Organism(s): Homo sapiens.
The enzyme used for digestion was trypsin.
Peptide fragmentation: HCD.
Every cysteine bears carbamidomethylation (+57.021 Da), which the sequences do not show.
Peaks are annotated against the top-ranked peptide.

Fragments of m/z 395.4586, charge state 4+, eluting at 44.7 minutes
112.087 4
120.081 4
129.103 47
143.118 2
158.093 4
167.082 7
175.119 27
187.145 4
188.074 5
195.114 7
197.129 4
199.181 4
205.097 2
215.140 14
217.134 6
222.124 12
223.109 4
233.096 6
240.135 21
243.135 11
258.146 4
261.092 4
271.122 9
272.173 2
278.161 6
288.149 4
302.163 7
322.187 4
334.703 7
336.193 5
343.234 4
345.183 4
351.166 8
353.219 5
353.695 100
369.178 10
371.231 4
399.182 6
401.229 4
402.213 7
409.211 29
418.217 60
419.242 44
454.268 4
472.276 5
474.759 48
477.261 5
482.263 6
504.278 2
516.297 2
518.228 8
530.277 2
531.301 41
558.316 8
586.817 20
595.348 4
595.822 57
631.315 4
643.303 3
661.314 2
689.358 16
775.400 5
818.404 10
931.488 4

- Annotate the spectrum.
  {"175.12": "y1+", "322.19": "y2+", "419.24": "y3+", "353.70": "y5++", "418.22": "y6++", "474.76": "y7++", "531.30": "y8++", "595.82": "y9++", "261.09": "b2+", "518.23": "b4+", "631.32": "b5+", "158.09": "y1-NH3+", "401.23": "y3-H2O+", "402.21": "y3-NH3+", "558.32": "y4-NH3+", "689.36": "y5-NH3+", "345.18": "y5-NH3++", "818.40": "y6-NH3+", "409.21": "y6-H2O++", "931.49": "y7-NH3+", "586.82": "y9-H2O++", "233.10": "a2+", "215.14": "int EL-CO", "240.14": "int EK-H2O", "243.14": "int EL", "258.15": "int EK", "288.15": "int MR", "353.22": "int KEL-H2O", "371.23": "int KEL", "530.28": "int LEMR", "112.09": "immonium R-NH3", "120.08": "immonium F"}

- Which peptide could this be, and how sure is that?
  MEKELLEMRPFR
Est. probability: 99%
Also possible: none

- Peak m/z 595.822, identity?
  You are looking at y9++ at m/z 595.822, which corresponds to the last 9 residues (ELLEMRPFR), charge 2+.